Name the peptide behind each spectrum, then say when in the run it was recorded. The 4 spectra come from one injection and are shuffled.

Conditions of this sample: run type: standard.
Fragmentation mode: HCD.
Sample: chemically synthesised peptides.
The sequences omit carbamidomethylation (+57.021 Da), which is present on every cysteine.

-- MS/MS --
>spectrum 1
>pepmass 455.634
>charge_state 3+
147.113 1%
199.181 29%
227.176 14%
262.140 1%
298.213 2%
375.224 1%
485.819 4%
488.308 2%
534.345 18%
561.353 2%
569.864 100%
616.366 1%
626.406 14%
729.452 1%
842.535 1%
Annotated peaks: 147.11 y_1 +K | 262.14 y_2 +D | 375.22 y_3 +I | 488.31 y_4 +I | 616.37 y_5 +Q | 729.45 y_6 +L | 842.54 y_7 +L | 485.82 y_8^2+ +K | 534.35 y_9^2+ +P | 569.86 y_10^2+ +A | 626.41 y_11^2+ +I | 227.18 b_2 +LI | 298.21 b_3 +A | 561.35 y_10-NH3^2+ | 199.18 a_2
Top hit: LIAPKLLQIIDK - 99%
tR = 47.7 min

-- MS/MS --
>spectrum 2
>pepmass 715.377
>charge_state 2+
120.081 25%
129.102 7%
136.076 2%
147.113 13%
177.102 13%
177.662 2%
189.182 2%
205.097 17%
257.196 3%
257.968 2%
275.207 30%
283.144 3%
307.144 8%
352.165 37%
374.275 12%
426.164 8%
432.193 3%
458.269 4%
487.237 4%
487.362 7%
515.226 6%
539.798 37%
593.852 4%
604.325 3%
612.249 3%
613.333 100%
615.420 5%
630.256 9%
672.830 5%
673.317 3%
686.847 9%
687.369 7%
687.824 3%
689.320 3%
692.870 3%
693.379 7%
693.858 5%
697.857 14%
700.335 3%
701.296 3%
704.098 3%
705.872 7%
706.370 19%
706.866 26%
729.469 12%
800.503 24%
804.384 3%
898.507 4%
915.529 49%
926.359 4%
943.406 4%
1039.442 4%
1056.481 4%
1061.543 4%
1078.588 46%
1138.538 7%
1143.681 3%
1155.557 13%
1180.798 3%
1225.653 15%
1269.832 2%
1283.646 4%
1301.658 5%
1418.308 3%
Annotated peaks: 147.11 y_1 +K | 275.21 y_2 +K | 374.28 y_3 +V | 487.36 y_4 +L | 615.42 y_5 +Q | 729.47 y_6 +N | 800.50 y_7 +A | 915.53 y_8 +D | 458.27 y_8^2+ | 1078.59 y_9 +Y | 539.80 y_9^2+ | 1225.65 y_10 +F | 613.33 y_10^2+ | 205.10 b_2 +GF | 352.17 b_3 +F | 515.23 b_4 +Y | 630.26 b_5 +D | 701.30 b_6 +A | 943.41 b_8 +NQ | 1056.48 b_9 +L | 1155.56 b_10 +V | 1283.65 b_11 +K | 129.10 y_1-H2O | 257.20 y_2-H2O | 898.51 y_8-NH3 | 604.33 y_10-H2O^2+ | 612.25 b_5-H2O | 926.36 b_8-NH3 | 1039.44 b_9-NH3 | 1138.54 b_10-NH3 | 177.10 a_2 | 487.24 a_4 | 706.37 parent-H2O^2+ | 706.87 parent-NH3^2+ | 426.16 internal-FYD | 120.08 immonium F | 136.08 immonium Y
Top hit: GFFYDANQLVKK - 99%
tR = 37.2 min

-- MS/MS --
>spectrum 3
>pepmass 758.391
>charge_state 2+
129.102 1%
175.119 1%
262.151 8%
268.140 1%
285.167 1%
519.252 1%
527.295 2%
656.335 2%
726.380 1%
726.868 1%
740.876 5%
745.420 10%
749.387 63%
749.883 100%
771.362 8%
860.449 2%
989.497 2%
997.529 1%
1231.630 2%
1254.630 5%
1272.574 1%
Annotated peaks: 175.12 y_1 +R | 262.15 y_2 +S | 519.25 y_4 +QE | 745.42 y_6 +II | 860.45 y_7 +D | 989.50 y_8 +E | 285.17 b_2 +QR | 527.30 b_4 +LE | 656.34 b_5 +E | 771.36 b_6 +D | 997.53 b_8 +II | 1254.63 b_10 +QE | 268.14 b_2-NH3 | 749.39 parent-H2O^2+ | 749.88 parent-NH3^2+
Top hit: QRLEEDIIQESR - 99%
tR = 28.6 min

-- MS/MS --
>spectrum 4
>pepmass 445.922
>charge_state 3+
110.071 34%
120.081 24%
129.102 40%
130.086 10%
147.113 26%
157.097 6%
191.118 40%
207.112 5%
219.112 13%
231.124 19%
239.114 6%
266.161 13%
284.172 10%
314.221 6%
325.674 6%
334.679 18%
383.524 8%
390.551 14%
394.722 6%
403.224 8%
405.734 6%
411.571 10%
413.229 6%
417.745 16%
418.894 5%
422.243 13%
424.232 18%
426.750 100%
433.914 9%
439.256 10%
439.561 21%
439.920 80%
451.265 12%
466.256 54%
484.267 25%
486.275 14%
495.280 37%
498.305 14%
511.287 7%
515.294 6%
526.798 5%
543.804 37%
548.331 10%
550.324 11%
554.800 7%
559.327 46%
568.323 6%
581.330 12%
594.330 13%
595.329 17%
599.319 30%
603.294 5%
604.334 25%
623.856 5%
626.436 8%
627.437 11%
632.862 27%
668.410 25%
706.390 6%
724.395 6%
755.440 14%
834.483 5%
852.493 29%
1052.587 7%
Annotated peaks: 147.11 y_1 +K | 284.17 y_2 +H | 498.31 y_4 +TL | 668.41 y_6 +GL | 755.44 y_7 +S | 852.49 y_8 +P | 426.75 y_8^2+ | 495.28 y_9^2+ +H | 559.33 y_10^2+ +K | 632.86 y_11^2+ +F | 422.24 y_11^3+ | 219.11 b_2 +AF | 484.27 b_4 +KH | 334.68 b_6^2+ +PS | 1052.59 b_10 | 526.80 b_10^2+ | 595.33 b_11^2+ +H | 129.10 y_1-H2O | 130.09 y_1-NH3 | 266.16 y_2-H2O | 834.48 y_8-H2O | 417.75 y_8-H2O^2+ | 486.28 y_9-H2O^2+ | 550.32 y_10-H2O^2+ | 623.86 y_11-H2O^2+ | 466.26 b_4-H2O | 325.67 b_6-H2O^2+ | 191.12 a_2 | 439.92 parent-H2O^3+ | 413.23 internal-FKH | 110.07 immonium H | 120.08 immonium F
Top hit: AFKHPSGLTLHK - 99%
tR = 19.4 min